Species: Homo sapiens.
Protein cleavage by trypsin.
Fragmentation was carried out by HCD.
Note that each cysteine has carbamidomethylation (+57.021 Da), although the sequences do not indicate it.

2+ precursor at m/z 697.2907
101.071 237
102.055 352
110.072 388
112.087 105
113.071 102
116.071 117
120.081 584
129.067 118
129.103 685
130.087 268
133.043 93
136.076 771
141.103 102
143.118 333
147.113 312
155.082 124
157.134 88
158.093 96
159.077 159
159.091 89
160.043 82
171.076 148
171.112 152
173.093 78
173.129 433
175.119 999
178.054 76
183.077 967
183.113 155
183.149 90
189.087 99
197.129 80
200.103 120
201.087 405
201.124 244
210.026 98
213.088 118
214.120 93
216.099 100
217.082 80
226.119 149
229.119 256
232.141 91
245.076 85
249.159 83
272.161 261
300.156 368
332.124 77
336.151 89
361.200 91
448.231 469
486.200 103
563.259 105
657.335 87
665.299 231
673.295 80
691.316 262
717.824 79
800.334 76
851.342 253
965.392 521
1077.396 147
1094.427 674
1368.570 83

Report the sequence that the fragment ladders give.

Since the precursor at m/z 697.2907 has charge 2+, its neutral mass is 1392.567 Da.

The y ions, taken from the C-terminus, build up from water plus a proton (19.018):
y1 175.119: +156.101 = R
y2 361.200: +186.081 = W
y3 448.231: +87.031 = S
y4 563.259: +115.028 = D
y5 691.316: +128.057 = Q
y6 851.342: +160.026 = C(+57.02)
y7 965.392: +114.050 = N
y8 1094.427: +129.035 = E
Difference between MH+ and the last y ion: 299.15 = possibly L/I + W (order not shown)

b series, read from the N-terminus, starting from a proton (1.007):
b2 201.087: +200.080 = possibly A + E (order not shown)
b3 300.156: +99.069 = V

These singly charged ions give only part of the sequence: [200.080]VENCQDSWR.

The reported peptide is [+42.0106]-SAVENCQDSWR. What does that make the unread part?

[+42.0106]-SA accounts for the 200.080 gap (calc. 200.080).
Its calculated mass is 1392.573 Da, and the precursor gives 1392.567.

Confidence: 0.99
Ions assigned: 175.12 is y1, 361.20 is y2, 448.23 is y3, 563.26 is y4, 691.32 is y5, 851.34 is y6, 965.39 is y7, 1094.43 is y8, 201.09 is b2, 300.16 is b3, 158.09 is y1-17, 183.08 is b2-18, 102.06 is a1, 173.09 is a2, 272.16 is a3, 143.12 is internal-AV-28, 171.11 is internal-AV, 201.12 is internal-VE-28, 229.12 is internal-VE, 101.07 is Q immonium, 112.09 is R-17 immonium, 133.04 is C(cam) immonium, 159.09 is W immonium